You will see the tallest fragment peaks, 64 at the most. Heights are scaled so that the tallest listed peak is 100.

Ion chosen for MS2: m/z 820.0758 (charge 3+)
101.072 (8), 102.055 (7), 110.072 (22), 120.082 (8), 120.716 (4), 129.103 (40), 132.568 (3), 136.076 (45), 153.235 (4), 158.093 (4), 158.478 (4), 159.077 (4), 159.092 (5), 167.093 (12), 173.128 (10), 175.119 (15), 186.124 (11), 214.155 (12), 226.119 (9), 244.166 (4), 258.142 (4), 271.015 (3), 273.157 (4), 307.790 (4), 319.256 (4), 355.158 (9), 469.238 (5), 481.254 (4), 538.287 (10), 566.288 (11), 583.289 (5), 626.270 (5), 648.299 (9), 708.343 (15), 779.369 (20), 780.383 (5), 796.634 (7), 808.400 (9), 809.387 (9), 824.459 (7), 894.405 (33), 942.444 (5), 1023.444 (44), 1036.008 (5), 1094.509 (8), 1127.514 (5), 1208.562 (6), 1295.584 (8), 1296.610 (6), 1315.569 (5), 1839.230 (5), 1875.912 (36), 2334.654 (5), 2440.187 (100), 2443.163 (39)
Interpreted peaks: {"a1+": 101.072, "immonium E": 102.055, "immonium H": 110.072, "immonium F": 120.082, "immonium Y": 136.076, "y1-NH3+": 158.093, "y1+": 175.119, "int GK": 186.124, "a2+": 214.155, "int KE": 258.142, "int SGK": 273.157, "int PEQ": 355.158, "b7++": 469.238, "b4+": 583.289, "y12++": 648.299, "y6+": 708.343, "y7+": 779.369, "b6+": 809.387, "y8+": 894.405, "y9+": 1023.444, "y11+": 1208.562, "y12+": 1295.584, "y17+": 1875.912}
Putative IDs:
- QLFH(cam)PEQLISGKEDAANNYAR 65%
- (cam)-QLFHPEQLISGKEDAANNYAR 10%
- something else 25%
Same sequence; the site is what is uncertain.
Precursor neutral mass: 2457.206 Da

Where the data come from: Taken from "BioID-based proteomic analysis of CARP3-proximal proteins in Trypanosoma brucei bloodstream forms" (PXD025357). The sample under study is from Trypanosoma brucei. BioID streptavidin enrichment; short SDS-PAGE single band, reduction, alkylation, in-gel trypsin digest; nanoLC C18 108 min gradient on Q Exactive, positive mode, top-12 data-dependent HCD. Sample details: material: cells; time: bloodstream form. Protease used: trypsin. Analysis was carried out on Q Exactive. Note that fragments of known charge are reported as if singly charged.